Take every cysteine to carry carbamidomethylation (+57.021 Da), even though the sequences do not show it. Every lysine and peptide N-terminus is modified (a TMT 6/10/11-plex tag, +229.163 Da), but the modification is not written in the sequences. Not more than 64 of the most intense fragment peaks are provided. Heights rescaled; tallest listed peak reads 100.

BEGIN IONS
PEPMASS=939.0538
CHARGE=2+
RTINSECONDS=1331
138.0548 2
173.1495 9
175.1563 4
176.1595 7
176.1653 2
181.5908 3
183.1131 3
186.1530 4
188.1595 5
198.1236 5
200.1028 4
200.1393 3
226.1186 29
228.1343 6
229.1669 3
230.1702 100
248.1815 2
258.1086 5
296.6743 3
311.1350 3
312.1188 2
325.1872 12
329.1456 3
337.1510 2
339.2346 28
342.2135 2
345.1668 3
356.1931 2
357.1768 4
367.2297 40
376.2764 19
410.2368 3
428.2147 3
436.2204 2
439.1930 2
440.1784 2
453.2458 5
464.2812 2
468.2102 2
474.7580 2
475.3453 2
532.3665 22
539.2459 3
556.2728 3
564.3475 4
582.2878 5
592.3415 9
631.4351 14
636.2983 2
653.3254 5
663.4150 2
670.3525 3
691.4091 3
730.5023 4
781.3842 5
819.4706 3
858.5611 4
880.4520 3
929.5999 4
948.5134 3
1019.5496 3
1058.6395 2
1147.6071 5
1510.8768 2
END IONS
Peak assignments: tag ion 230.1702; internal-QEA-H2O 311.1350; internal-PQV 325.1872; internal-QEA 329.1456; a1 339.2346; internal-QVQ 356.1931; internal-VQE 357.1768; b1 367.2297; y1 376.2764; internal-VQEA 428.2147; internal-PQVQ 453.2458; b2 464.2812; b6²⁺ 474.7580; y2 475.3453; y3 532.3665; a3 564.3475; internal-PQVQE 582.2878; b3 592.3415; y4 631.4351; internal-PQVQEA 653.3254; a4 663.4150; b4 691.4091; y5 730.5023; b5 819.4706; y6 858.5611; y7 929.5999; b6 948.5134; b7 1019.5496; y8 1058.6395; b8 1147.6071; y12 1510.8768
Candidate: HPQVQEAQVVGVK - secure, 99%
Elemental formula: C78[13C]8H143N21[15N]2O23
Theoretical neutral mass: 1876.0936 Da
Share of listed intensity explained: 70%
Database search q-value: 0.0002
Residues the ladder does not order: none

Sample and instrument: This one is from Rattus norvegicus. The sample was digested using trypsin. Spectra were recorded on Orbitrap Fusion using HCD fragmentation.